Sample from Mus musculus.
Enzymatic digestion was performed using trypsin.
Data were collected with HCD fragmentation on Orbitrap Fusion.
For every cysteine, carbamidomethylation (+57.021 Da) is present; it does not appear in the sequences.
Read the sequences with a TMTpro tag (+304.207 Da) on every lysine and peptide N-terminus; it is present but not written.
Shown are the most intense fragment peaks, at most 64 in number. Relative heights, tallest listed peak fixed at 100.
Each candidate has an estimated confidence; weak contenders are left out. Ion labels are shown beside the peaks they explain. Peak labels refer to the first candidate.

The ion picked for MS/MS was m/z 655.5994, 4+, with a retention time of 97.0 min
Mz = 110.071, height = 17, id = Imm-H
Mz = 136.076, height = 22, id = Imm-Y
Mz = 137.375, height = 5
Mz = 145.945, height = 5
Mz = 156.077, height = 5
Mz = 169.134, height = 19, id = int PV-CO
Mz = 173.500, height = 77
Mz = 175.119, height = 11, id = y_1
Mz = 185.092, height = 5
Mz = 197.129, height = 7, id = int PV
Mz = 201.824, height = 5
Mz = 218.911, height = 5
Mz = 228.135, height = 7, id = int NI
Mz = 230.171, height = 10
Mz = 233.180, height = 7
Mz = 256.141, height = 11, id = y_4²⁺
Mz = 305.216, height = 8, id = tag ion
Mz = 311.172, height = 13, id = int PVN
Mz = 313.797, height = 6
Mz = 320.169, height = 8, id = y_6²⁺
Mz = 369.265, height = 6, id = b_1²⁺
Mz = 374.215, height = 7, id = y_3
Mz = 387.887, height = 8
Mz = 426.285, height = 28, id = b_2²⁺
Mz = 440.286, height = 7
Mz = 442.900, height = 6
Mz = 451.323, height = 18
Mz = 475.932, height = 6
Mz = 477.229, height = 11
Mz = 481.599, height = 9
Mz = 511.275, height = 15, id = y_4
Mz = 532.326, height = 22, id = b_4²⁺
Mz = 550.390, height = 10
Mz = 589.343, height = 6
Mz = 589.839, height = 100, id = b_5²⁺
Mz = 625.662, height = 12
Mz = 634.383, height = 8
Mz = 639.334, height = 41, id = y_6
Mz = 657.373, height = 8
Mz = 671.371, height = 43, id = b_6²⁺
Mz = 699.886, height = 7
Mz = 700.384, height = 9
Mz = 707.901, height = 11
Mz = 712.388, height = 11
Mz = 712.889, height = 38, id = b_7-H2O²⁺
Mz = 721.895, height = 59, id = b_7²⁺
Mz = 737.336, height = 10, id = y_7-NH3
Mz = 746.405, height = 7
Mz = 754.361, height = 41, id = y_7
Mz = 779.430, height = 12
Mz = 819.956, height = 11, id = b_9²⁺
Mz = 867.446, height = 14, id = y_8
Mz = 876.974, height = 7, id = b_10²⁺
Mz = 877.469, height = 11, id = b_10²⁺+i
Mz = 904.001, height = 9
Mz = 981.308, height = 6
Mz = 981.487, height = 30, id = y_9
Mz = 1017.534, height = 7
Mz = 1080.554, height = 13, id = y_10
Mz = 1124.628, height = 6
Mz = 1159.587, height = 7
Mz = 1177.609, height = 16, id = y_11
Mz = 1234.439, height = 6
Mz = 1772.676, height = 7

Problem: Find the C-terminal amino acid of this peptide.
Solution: Arginine, i.e. R.

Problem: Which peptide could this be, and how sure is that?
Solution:
- KNPDDYTPVNIDGAHAQR, probability 99%

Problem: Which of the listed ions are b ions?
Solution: b1, b2, b4, b5, b6, b7, b9 and b10.

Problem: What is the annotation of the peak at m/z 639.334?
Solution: Ion: y_6. m/z: 639.334. Corresponds to the last 6 residues (GAHAQR), charge 1+.